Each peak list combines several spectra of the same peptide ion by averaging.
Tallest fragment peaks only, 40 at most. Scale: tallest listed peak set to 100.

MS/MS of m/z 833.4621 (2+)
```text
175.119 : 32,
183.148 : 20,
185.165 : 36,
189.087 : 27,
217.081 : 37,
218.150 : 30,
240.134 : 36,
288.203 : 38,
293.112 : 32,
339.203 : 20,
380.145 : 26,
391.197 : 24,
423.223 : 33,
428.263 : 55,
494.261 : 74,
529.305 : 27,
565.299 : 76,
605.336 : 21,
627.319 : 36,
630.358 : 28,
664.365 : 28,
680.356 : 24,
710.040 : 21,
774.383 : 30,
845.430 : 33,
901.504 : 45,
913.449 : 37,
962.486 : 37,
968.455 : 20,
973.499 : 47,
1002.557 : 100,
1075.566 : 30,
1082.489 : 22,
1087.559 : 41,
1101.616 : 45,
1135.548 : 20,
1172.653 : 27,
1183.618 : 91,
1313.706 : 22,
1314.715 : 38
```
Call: E(-18.01)LTPAAVTGTLTTPVGR [0.99]
Modifications: cyclisation to pyroglutamate on E1
Formula: C73H124N20O24
Calculated monoisotopic mass: 1664.9097 Da
Intensity explained: 43%
Protein's organism: Escherichia coli
Order not shown by the fragments: E1-P4, G9-L11, P14-G16
Fragment matches:
y1: 175.12
int PAA: 240.13
int PAAV: 339.20
b4: 423.22
y4: 428.26
b5: 494.26
y5: 529.31
b6: 565.30
y6: 630.36
b7: 664.37
y9: 901.50
y10: 1002.56
y11: 1101.62
y12: 1172.65

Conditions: The sample analysed here came from Escherichia coli. The peptide ions were fragmented by HCD.